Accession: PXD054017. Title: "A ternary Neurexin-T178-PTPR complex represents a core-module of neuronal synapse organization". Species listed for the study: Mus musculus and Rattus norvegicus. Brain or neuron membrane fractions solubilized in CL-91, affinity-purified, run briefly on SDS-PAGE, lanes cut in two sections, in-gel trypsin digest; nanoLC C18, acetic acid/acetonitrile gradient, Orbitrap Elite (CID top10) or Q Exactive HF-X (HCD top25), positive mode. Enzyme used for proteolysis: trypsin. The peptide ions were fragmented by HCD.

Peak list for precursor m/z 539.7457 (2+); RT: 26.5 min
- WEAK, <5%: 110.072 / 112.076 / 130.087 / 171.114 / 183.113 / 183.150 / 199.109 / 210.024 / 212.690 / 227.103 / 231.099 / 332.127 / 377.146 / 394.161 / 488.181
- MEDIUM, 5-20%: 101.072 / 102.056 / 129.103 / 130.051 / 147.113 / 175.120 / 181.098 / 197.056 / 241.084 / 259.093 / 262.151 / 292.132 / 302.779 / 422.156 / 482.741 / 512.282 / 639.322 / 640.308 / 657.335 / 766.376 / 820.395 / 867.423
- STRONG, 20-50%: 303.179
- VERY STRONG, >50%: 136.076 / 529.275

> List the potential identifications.
[+27.9949]-TEYQPEQR 0.85

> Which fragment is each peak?
175.120: y1+, 303.179: y2+, 529.275: y4+, 657.335: y5+, 820.395: y6+, 130.051: b1+, 259.093: b2+, 422.156: b3+, 639.322: y5-H2O+, 640.308: y5-NH3+, 241.084: b2-H2O+, 102.056: a1+, 231.099: a2+, 394.161: a3+, 199.109: int(PE-CO), 227.103: int(PE), 292.132: int(YQ), 101.072: immonium Q, 136.076: immonium Y

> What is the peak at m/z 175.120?
m/z 175.120, ion y1+, the last residue (R), charge 1+.

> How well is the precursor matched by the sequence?
Expected m/z 539.7436; deviation +3.8 ppm.